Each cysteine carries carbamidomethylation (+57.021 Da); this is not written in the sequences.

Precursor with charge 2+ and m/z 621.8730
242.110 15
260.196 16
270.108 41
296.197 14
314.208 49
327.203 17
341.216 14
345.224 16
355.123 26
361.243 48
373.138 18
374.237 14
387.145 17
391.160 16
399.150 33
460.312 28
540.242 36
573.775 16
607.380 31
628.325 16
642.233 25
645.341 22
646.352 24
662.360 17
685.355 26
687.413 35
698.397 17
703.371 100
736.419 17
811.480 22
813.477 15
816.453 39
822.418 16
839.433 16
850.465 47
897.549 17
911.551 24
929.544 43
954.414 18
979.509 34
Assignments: {"y2": 260.196, "b3-H2O": 296.197, "b3": 314.208, "y3": 374.237, "y6": 646.352, "y7-H2O": 685.355, "y7": 703.371, "y8": 816.453, "y9": 929.544}
Match: SLLLLGTGNNLK
Assignment confidence: 99%
Formula: C55H99N15O17; Intensity explained: 31%; Precursor neutral mass: 1241.731 Da

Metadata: Source species: Arabidopsis thaliana. The sample: extract: IgG bead affinity purification, in-gel tryptic digest. The peptides result from digestion with trypsin. Instrument for these spectra: maXis.